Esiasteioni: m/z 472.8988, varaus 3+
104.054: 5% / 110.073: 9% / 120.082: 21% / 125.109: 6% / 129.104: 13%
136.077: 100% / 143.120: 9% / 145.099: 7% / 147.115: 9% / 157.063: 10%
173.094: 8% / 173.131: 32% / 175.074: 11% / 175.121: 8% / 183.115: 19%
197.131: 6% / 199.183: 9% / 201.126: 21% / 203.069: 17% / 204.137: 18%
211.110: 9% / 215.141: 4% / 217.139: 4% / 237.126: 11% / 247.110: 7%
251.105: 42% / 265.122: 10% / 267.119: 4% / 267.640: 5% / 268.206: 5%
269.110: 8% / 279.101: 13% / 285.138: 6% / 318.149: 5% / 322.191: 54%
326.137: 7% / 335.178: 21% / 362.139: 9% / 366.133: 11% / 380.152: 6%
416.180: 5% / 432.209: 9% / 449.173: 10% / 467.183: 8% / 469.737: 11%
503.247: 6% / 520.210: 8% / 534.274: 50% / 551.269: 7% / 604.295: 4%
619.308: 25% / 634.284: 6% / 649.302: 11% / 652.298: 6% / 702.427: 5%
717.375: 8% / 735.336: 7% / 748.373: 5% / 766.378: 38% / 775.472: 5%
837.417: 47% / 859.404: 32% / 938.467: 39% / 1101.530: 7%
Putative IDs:
1. ISDYTAFFHMGK (very high)
Chemical formula: C66H93N15O18S
Calculated mass: 1415.6544 Da
Precursor mass error: +14.2 ppm
Intensity explained: 69%
Backbone bonds with an ion: 10 of 11
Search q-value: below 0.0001
Interpreted peaks:
y1	147.115
y2	204.137
y3	335.178
y5	619.308
y6	766.378
y7	837.417
y8	938.467
y8 2+	469.737
y9	1101.530
y9 2+	551.269
y11 2+	652.298
b2	201.126
y1-H2O	129.104
y3-NH3	318.149
b2-H2O	183.115
a2	173.131
internal-TA-CO	145.099
internal-TA	173.094
internal-SD-CO	175.074
internal-SD	203.069
internal-YT-CO	237.126
internal-YT-H2O	247.110
internal-DY-CO	251.105
internal-YT	265.122
internal-HM	269.110
internal-DY	279.101
internal-FH	285.138
internal-DYT-H2O	362.139
internal-SDY	366.133
internal-DYT	380.152
internal-FHM	416.180
internal-FFH	432.209
internal-SDYT	467.183
internal-AFFH	503.247
imm. M	104.054
imm. H	110.073
imm. F	120.082
imm. Y	136.077

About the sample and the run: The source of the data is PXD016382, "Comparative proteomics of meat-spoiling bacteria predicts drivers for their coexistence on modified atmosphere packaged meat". Sample conditions: material: bacterial cells; medium: meat simulation medium; time: exponential growth phase. Cleavage enzyme: trypsin. Instrument: Q Exactive HF-X, HCD.